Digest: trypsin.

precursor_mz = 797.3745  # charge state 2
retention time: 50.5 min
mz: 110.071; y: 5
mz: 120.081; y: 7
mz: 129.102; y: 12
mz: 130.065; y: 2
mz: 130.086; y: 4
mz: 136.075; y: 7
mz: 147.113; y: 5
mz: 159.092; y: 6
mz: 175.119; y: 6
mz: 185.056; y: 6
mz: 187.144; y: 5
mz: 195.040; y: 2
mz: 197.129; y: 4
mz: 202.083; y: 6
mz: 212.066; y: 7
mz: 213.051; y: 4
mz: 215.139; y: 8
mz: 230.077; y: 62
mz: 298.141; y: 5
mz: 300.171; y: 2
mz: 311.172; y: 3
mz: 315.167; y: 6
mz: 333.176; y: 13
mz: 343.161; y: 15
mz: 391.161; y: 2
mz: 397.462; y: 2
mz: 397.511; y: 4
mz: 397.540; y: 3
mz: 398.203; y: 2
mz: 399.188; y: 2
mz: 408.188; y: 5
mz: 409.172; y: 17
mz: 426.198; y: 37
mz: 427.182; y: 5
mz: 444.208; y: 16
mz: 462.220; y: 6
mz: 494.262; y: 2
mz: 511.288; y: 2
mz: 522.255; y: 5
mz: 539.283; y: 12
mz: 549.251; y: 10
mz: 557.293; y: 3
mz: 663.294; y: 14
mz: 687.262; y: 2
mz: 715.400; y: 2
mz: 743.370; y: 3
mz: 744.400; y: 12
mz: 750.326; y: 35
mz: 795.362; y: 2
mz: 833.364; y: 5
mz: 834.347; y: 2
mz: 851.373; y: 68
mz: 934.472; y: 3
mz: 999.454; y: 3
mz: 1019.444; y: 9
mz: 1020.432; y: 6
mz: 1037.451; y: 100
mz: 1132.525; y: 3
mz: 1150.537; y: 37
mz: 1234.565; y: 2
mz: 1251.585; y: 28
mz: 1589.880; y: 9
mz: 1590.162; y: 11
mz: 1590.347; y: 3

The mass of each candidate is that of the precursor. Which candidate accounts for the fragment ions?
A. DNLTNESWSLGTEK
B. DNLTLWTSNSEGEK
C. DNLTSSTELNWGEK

Candidate B. Per candidate, the matched b and y ions number 6 for A, 16 for B and 7 for C.

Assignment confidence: 0.99
Identified fragments: 129.102: y1-H2O | 130.086: y1-NH3 | 147.113: y1 | 159.092: W immonium | 187.144: internal LT-CO | 197.129: internal LT-H2O | 202.083: a2 | 212.066: b2-H2O | 213.051: b2-NH3 | 215.139: internal LT | 230.077: b2 | 300.171: internal LW | 315.167: a3 | 333.176: y3 | 343.161: b3 | 427.182: b4-NH3 | 444.208: b4 | 462.220: y4 | 539.283: b5-H2O | 549.251: y5 | 557.293: b5 | 663.294: y6 | 743.370: b6 | 750.326: y7 | 833.364: y8-H2O | 834.347: y8-NH3 | 851.373: y8 | 1019.444: y9-H2O | 1020.432: y9-NH3 | 1037.451: y9 | 1132.525: b10 | 1150.537: y10 | 1234.565: y11-NH3 | 1251.585: y11